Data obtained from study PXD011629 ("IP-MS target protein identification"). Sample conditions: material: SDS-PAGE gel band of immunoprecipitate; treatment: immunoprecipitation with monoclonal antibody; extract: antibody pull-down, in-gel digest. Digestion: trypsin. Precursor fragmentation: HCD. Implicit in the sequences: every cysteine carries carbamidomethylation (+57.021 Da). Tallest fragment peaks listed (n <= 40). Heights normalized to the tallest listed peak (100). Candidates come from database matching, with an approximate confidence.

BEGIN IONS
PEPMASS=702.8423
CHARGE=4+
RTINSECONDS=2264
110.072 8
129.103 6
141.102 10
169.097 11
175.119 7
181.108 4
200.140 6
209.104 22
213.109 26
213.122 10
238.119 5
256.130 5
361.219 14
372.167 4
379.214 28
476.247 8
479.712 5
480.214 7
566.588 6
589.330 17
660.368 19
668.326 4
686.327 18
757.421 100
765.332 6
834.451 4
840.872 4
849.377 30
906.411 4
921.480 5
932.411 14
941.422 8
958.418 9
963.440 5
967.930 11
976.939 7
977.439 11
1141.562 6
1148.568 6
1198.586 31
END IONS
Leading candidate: HAYHTYGQPYSHSPAPSAVPALDSVR (confidence 99%)
Mods: none
Formula: C126H182N36O38
Error: -0.5 ppm
Intensity explained: 74%
Bonds covered: 13 of 25
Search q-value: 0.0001
Protein: WD repeat-containing protein 81 (WDR81, Q562E7)
Protein positions: 153-178
Observed mass: 2807.340 Da
Peak assignments: 175.12 [y1]; 361.22 [y3]; 476.25 [y4]; 589.33 [y5]; 660.37 [y6]; 757.42 [y7]; 379.21 [y7^2]; 209.10 [b2]; 372.17 [b3]; 958.42 [b8]; 479.71 [b8^2]; 765.33 [b13^2]; 849.38 [b15^2]; 566.59 [b15^3]; 941.42 [b17^2]; 976.94 [b18^2]; 1141.56 [y22-H2O^2]; 840.87 [b15-NH3^2]; 932.41 [b17-H2O^2]; 967.93 [b18-H2O^2]; 181.11 [a2]; 141.10 [int(PA-CO)]; 169.10 [int(PA)]; 238.12 [int(SPA-H2O)]; 256.13 [int(SPA)]; 110.07 [imm H]; 977.44 [b18^2 M+1]